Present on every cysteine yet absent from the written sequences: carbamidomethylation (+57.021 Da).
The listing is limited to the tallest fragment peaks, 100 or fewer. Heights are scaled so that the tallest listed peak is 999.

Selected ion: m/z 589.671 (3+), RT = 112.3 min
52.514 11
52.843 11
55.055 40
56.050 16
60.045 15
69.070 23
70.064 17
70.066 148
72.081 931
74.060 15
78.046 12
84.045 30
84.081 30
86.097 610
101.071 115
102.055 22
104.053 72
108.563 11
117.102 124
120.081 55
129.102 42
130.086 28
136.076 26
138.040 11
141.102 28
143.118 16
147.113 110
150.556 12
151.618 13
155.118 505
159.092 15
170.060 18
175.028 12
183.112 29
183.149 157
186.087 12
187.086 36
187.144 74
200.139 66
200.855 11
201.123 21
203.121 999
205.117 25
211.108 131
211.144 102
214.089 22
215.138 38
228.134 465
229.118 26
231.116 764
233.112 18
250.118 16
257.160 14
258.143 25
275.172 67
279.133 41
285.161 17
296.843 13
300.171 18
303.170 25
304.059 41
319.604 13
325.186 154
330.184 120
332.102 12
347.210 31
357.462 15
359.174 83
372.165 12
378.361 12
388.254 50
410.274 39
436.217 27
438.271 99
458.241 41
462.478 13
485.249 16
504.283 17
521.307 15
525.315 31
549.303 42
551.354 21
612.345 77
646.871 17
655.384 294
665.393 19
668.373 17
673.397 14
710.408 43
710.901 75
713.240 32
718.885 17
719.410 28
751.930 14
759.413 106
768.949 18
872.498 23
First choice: VMVQPINIIFSHLQK
Est. probability: 99%
Elemental formula: C82H135N21O20S; Share of listed intensity explained: 77%; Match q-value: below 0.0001; Protein match: Small nuclear ribonucleoprotein E (CNAG_04155, J9VYV7); Residues: 6-20; Species: Cryptococcus neoformans; Order taken from the database: V1-M2, P5-I6, N7-I8
Fragment ions:
60.045	imm S
70.066	imm P
72.081	imm V
74.060	y1²⁺
84.045	imm Q-NH3
84.081	imm K-NH3
86.097	imm L/I
101.071	imm Q
104.053	imm M
120.081	imm F
129.102	y1-H2O
130.086	y1-NH3
147.113	y1
183.149	PI-CO internal
200.139	VQ-CO internal
203.121	a2
211.144	PI internal
228.134	VQ internal
231.116	b2
257.160	y2-H2O
258.143	y2-NH3
275.172	y2
325.186	VQP internal
330.184	b3
359.174	MVQ internal
372.165	FSH internal
388.254	y3
438.271	VQPI internal
458.241	b4
485.249	IFSH internal
525.315	y4
551.354	PINII internal
612.345	y5
646.871	y11-NH3²⁺
655.384	y11²⁺
668.373	b6
710.408	y12-H2O²⁺
710.901	y12-NH3²⁺
719.410	y12²⁺
759.413	y6
768.949	y13²⁺
872.498	y7

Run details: Sampled organism(s): Cryptococcus neoformans VNI. The proteins underwent trypsin digestion. MS instrument: Q Exactive HF.